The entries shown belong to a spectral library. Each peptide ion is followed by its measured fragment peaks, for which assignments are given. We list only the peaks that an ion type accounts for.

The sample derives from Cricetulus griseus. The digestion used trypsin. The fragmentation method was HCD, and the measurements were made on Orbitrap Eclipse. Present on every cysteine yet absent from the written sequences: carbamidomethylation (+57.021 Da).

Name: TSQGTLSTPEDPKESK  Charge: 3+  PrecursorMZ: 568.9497
productMz=147.113 h=7 annotation=y1
productMz=161.092 h=30 annotation=a2
productMz=171.077 h=7 annotation=b2-H2O
productMz=189.087 h=24 annotation=b2
productMz=216.098 h=7 annotation=int(SQ)
productMz=226.155 h=15 annotation=int(PK)
productMz=234.145 h=24 annotation=y2
productMz=294.672 h=27 annotation=y5++
productMz=299.135 h=6 annotation=b3-H2O
productMz=337.188 h=6 annotation=int(PKE-H2O)
productMz=342.130 h=9 annotation=int(PED)
productMz=355.198 h=12 annotation=int(PKE)
productMz=442.230 h=8 annotation=int(PKES)
productMz=465.233 h=83 annotation=y8++
productMz=506.749 h=6 annotation=y9-H2O++
productMz=515.759 h=18 annotation=y9++
productMz=559.273 h=15 annotation=y10++
productMz=588.337 h=51 annotation=y5
productMz=615.815 h=9 annotation=y11++
productMz=657.321 h=7 annotation=b7-H2O
productMz=666.337 h=11 annotation=y12++
productMz=685.842 h=7 annotation=y13-H2O++
productMz=694.850 h=37 annotation=y13++
productMz=696.321 h=8 annotation=int(PEDPKE)
productMz=703.365 h=9 annotation=y6
productMz=750.370 h=19 annotation=y14-NH3++
productMz=758.879 h=9 annotation=y14++
productMz=929.459 h=100 annotation=y8
productMz=1030.506 h=16 annotation=y9
productMz=1117.540 h=17 annotation=y10
Match confidence: high, 99%

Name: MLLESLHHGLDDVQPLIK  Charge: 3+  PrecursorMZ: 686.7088
productMz=187.144 h=18 annotation=y3++
productMz=217.137 h=79 annotation=a2
productMz=245.132 h=35 annotation=b2
productMz=260.197 h=13 annotation=y2
productMz=470.335 h=25 annotation=y4
productMz=609.337 h=14 annotation=y11-NH3++
productMz=786.432 h=24 annotation=y14++
productMz=794.894 h=10 annotation=b14++
productMz=841.949 h=14 annotation=y15-H2O++
productMz=850.953 h=46 annotation=y15++
productMz=907.496 h=100 annotation=y16++
productMz=964.039 h=23 annotation=y17++
productMz=1097.623 h=18 annotation=y10
productMz=1234.680 h=11 annotation=y11
Match confidence: high, 99%

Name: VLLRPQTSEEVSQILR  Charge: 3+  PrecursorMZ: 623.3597
productMz=175.119 h=11 annotation=y1
productMz=185.165 h=31 annotation=a2
productMz=199.181 h=4 annotation=int(LL-CO)
productMz=213.160 h=18 annotation=b2
productMz=216.098 h=5 annotation=int(SQ)
productMz=226.119 h=4 annotation=int(PQ)
productMz=227.176 h=6 annotation=int(LL)
productMz=288.204 h=8 annotation=y2
productMz=401.288 h=10 annotation=y3
productMz=404.757 h=4 annotation=b7++
productMz=439.268 h=4 annotation=b8-H2O++
productMz=482.346 h=9 annotation=b4
productMz=503.789 h=6 annotation=b9-H2O++
productMz=512.795 h=4 annotation=b9++
productMz=529.347 h=14 annotation=y4
productMz=577.316 h=8 annotation=b10++
productMz=616.379 h=68 annotation=y5
productMz=693.867 h=4 annotation=y12++
productMz=707.458 h=8 annotation=b6
productMz=715.448 h=30 annotation=y6
productMz=771.917 h=8 annotation=y13++
productMz=808.505 h=9 annotation=b7
productMz=819.454 h=13 annotation=y14-H2O++
productMz=828.459 h=100 annotation=y14++
productMz=844.490 h=26 annotation=y7
productMz=875.996 h=5 annotation=y15-H2O++
productMz=876.496 h=6 annotation=y15-NH3++
productMz=885.002 h=28 annotation=y15++
productMz=895.538 h=9 annotation=b8
productMz=973.533 h=14 annotation=y8
productMz=1024.580 h=16 annotation=b9
productMz=1060.566 h=7 annotation=y9
productMz=1153.623 h=32 annotation=b10
Match confidence: high, 99%

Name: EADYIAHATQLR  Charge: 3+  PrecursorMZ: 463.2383
productMz=136.076 h=90 annotation=imm Y
productMz=173.092 h=16 annotation=a2
productMz=175.119 h=18 annotation=y1
productMz=181.109 h=8 annotation=int(AH-CO)
productMz=183.077 h=25 annotation=b2-H2O
productMz=209.104 h=30 annotation=int(AH)
productMz=249.160 h=13 annotation=int(YI-CO)
productMz=251.103 h=30 annotation=int(DY-CO)
productMz=277.155 h=5 annotation=int(YI)
productMz=279.098 h=18 annotation=int(DY)
productMz=288.204 h=7 annotation=y2
productMz=298.104 h=11 annotation=b3-H2O
productMz=322.188 h=10 annotation=int(IAH)
productMz=354.202 h=7 annotation=y6-H2O++
productMz=363.207 h=100 annotation=y6++
productMz=389.721 h=6 annotation=y7-H2O++
productMz=392.183 h=6 annotation=int(DYI)
productMz=398.726 h=82 annotation=y7++
productMz=416.263 h=8 annotation=y3
productMz=446.263 h=5 annotation=y8-H2O++
productMz=455.268 h=64 annotation=y8++
productMz=517.311 h=33 annotation=y4
productMz=536.800 h=33 annotation=y9++
productMz=585.308 h=8 annotation=y10-H2O++
productMz=588.348 h=93 annotation=y5
productMz=594.314 h=38 annotation=y10++
productMz=725.406 h=41 annotation=y6
productMz=796.443 h=46 annotation=y7
productMz=909.527 h=6 annotation=y8
Match confidence: high, 99%

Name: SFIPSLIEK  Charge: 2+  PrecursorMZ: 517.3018
productMz=120.081 h=4 annotation=imm F
productMz=129.102 h=2 annotation=y1-H2O
productMz=147.113 h=2 annotation=y1
productMz=185.092 h=1 annotation=int(PS)
productMz=207.113 h=52 annotation=a2
productMz=235.108 h=53 annotation=b2
productMz=258.146 h=2 annotation=y2-H2O
productMz=276.156 h=3 annotation=y2
productMz=280.166 h=3 annotation=int(IPS-H2O)
productMz=298.177 h=8 annotation=int(IPS)
productMz=343.709 h=12 annotation=y6++
productMz=348.193 h=4 annotation=b3
productMz=389.241 h=5 annotation=y3
productMz=400.251 h=4 annotation=y7++
productMz=411.261 h=6 annotation=int(IPSL)
productMz=502.324 h=2 annotation=y4
productMz=540.304 h=6 annotation=int(PSLIE)
productMz=589.357 h=5 annotation=y5
productMz=668.399 h=3 annotation=y6-H2O
productMz=686.409 h=100 annotation=y6
productMz=781.483 h=1 annotation=y7-H2O
productMz=799.493 h=19 annotation=y7
Match confidence: high, 99%